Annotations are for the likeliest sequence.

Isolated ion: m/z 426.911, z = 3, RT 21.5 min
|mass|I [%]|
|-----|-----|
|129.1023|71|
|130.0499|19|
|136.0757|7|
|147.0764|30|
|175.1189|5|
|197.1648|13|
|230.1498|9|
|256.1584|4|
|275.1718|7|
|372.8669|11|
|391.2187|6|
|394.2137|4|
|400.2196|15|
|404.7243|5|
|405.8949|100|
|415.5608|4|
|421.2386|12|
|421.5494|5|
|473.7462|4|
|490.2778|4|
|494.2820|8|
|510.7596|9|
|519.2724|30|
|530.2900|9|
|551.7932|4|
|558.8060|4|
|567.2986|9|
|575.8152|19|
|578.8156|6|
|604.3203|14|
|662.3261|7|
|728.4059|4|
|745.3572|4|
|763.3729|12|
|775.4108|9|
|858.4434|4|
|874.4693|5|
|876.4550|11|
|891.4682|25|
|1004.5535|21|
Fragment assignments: [(130.0499, "y1-NH3"), (136.0757, "immonium Y"), (147.0764, "y1"), (275.1718, "y2"), (421.2386, "parent-NH3+++"), (510.7596, "y8-NH3++"), (519.2724, "y8++"), (567.2986, "y9-NH3++"), (575.8152, "y9++"), (874.4693, "y7"), (1004.5535, "b8")]
What it could be:
1. KIYDRQVTKQ (prob. 99%)
Modifications: none
Chemical formula: C56H95N17O17
Explained intensity: 30%
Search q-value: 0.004
Protein match: Transcriptional regulator ATRX (ATRX, P46100)
Protein positions: 2174-2183

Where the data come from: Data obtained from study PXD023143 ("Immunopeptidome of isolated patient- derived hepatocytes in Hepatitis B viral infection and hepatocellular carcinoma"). The sample under study is from Homo sapiens. The sample: extract: HLA-I bound peptides (immunoprecipitation). The experiment did not involve protease digestion of the sample. The mass spectrometer used was Orbitrap Fusion Lumos, with HCD as the fragmentation method.